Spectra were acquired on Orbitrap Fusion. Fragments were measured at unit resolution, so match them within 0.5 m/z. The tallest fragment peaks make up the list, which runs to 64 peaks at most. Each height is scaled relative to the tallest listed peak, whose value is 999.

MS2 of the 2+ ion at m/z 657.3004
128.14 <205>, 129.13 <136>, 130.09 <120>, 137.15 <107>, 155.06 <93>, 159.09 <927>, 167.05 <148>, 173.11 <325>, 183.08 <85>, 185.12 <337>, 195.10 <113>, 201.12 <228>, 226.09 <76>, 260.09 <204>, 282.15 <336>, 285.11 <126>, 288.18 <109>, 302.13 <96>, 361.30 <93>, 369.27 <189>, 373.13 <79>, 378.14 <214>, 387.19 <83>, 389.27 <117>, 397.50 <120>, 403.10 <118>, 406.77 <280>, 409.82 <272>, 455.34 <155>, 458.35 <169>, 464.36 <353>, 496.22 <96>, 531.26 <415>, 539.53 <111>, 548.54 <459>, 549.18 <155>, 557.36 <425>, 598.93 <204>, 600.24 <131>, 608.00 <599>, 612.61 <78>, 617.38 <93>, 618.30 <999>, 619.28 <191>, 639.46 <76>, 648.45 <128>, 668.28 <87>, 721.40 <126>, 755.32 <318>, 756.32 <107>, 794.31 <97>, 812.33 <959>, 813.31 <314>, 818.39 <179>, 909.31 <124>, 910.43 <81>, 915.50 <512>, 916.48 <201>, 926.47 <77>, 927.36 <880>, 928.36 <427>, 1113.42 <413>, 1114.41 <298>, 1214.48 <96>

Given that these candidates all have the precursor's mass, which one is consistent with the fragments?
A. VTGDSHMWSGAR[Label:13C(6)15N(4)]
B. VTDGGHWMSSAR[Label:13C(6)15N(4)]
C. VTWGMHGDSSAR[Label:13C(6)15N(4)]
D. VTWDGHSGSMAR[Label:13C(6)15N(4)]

Pick D, VTWDGHSGSMAR[Label:13C(6)15N(4)]. The matched b and y ions number 7 for A, 7 for B, 10 for C and 15 for D.

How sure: 99%
Identified fragments:
  618.30 y6
  812.33 y8
  159.09 imm. W
  927.36 y9
  608.00 y11²⁺
  928.36 y9 13C
  557.36 y10²⁺
  531.26 y5
  1113.42 y10
  464.36 y9²⁺ or b9²⁺
  185.12 y1
  173.11 a2
  755.32 y7
  813.31 y8 13C
  1114.41 y10 13C
  406.77 y8²⁺
  201.12 b2
  378.14 y7²⁺
  619.28 y6 13C
  455.34 y9-H2O²⁺ or b9-H2O²⁺
  167.05 y1-H2O
  600.24 y6-H2O
  648.45 precursor-H2O²⁺
  909.31 b9-H2O or y9-H2O
  756.32 y7 13C
  794.31 y8-H2O
  1214.48 y11
  668.28 a6
  183.08 b2-H2O
  387.19 y3 or b3